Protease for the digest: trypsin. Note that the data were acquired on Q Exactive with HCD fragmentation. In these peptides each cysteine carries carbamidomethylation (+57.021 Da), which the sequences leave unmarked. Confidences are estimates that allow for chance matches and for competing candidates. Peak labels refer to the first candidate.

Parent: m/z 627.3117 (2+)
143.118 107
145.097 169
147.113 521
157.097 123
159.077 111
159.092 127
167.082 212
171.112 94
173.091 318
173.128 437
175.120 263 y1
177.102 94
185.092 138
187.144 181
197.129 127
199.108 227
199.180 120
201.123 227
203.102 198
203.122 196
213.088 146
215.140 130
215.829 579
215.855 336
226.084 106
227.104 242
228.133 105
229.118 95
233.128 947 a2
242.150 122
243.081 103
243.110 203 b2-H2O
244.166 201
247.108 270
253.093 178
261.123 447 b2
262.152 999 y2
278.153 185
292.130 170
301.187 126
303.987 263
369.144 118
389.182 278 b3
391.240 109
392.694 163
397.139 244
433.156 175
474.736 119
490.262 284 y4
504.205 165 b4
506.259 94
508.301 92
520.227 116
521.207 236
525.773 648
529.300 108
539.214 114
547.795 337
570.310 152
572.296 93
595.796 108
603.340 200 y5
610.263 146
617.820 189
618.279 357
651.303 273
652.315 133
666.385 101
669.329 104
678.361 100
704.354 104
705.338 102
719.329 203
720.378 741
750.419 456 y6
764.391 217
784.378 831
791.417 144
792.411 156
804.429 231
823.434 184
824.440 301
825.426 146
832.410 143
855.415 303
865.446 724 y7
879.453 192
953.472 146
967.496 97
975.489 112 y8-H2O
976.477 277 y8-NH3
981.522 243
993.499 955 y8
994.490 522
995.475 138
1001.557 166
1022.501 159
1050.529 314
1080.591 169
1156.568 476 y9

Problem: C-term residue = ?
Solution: R, arginine.

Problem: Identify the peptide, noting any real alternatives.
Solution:
1. PYQDFIIDSR (99%)